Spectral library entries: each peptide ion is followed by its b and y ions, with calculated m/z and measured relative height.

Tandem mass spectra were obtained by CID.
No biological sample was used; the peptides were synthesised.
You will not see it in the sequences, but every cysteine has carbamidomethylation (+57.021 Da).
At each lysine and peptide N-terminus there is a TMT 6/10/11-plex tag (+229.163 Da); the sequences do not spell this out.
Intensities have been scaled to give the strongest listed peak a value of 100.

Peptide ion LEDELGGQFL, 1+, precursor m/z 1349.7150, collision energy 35
1071.5520;100 "b8"
1218.6204;77 "b9"
587.3238;56 "b3"
716.3664;36 "b4"
829.4504;35 "b5"
886.4719;25 "b6"
943.4934;24 "b7"
472.2969;8 "b2"

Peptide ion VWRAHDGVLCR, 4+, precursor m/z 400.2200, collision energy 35
448.2337;100 "y3"
526.2854;90 "b7 2+"
351.1927;70 "b7 3+"
575.8196;68 "b8 2+"
332.1855;48 "b6 3+"
335.1496;46 "y2"
440.2612;25 "b5 2+"
384.2155;22 "b8 3+"
224.6205;21 "y3 2+"
497.7747;14 "b6 2+"
336.2132;10 "b3 2+"
604.3235;10 "y5"
547.3021;8 "y4"
175.1190;3 "y1"
274.1547;3 "y4 2+"
293.8432;3 "b5 3+"
371.7317;3 "b4 2+"
421.9102;3 "b9 3+"
464.2269;3 "y8 2+"
632.3616;3 "b9 2+"
360.1789;2 "y6 2+"

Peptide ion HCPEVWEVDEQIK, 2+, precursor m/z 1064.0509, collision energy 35
746.4610;100 "y4"
1600.8420;97 "y11"
1381.6407;87 "b9"
1275.6782;61 "y8"
527.2598;55 "b2"
852.4235;44 "b5"
960.5563;39 "y6"
753.3551;38 "b4"
1760.8727;38 "y12"
861.4879;36 "y5"
1167.5454;33 "b7"
376.2757;31 "y1"
1089.5989;23 "y7"
1374.7467;23 "y9"
367.2291;21 "b1"
617.4184;21 "y3"
1038.5028;20 "b6"
1751.8260;20 "b12"
1266.6139;19 "b8"
489.3598;17 "y2"
1510.6833;16 "b10"
1638.7419;15 "b11"
584.2764;7 "b7 2+"
691.3240;6 "b9 2+"
819.8746;4 "b11 2+"
876.4167;4 "b12 2+"
880.9399;4 "y12 2+"
752.3983;3 "y10 2+"
755.8453;3 "b10 2+"
800.9246;3 "y11 2+"
1503.7892;3 "y10"
545.3031;2 "y7 2+"
633.8105;2 "b8 2+"
519.7551;1 "b6 2+"
624.3126;1 "b3"

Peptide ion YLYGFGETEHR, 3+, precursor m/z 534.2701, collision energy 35
726.4024;100 "b4"
728.3322;80 "y6"
542.2681;42 "y4"
364.6697;36 "y6 2+"
506.3176;35 "b2"
873.4708;34 "b5"
669.3809;31 "b3"
438.2039;29 "y7 2+"
312.1779;28 "y2"
441.2205;22 "y3"
671.3107;21 "y5"
466.7147;15 "y8 2+"
930.4922;14 "b6"
271.6377;11 "y4 2+"
713.8456;10 "b10 2+"
932.4221;8 "y8"
175.1190;7 "y1"
875.4006;7 "y7"
1059.5349;6 "b7"
336.1590;4 "y5 2+"
393.2336;4 "b1"
156.5926;3 "y2 2+"
548.2463;3 "y9 2+"
604.7884;2 "y10 2+"
1289.6251;2 "b9"

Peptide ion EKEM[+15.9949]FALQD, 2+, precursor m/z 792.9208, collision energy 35
726.4020;100 "b8 2+"
662.3728;65 "b7 2+"
605.8307;45 "b6 2+"
570.3122;15 "b5 2+"
716.4707;5 "b2"
845.5133;5 "b3"
1210.6542;5 "b6"
1323.7383;5 "b7"

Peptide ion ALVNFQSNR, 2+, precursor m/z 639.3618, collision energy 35
414.2914;100 "b2"
977.5163;87 "y8"
627.4027;85 "b4"
513.3598;83 "b3"
864.4323;82 "y7"
765.3638;80 "y6"
301.2073;77 "b1"
902.5297;73 "b6"
774.4711;54 "b5"
1103.6046;38 "b8"
651.3209;22 "y5"
989.5618;21 "b7"
504.2525;14 "y4"
376.1939;12 "y3"
289.1619;5 "y2"
489.2618;5 "y8 2+"
432.7198;2 "y7 2+"

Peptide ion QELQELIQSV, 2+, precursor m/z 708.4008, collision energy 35
1083.6248;100 "b7"
970.5406;49 "b6"
333.1768;25 "y3"
857.4566;22 "b5"
600.3555;10 "b3"
728.4140;10 "b4"
446.2609;8 "y4"
559.3450;7 "y5"
688.3876;5 "y6"
1211.6833;5 "b8"
487.2714;3 "b2"
816.4462;3 "y7"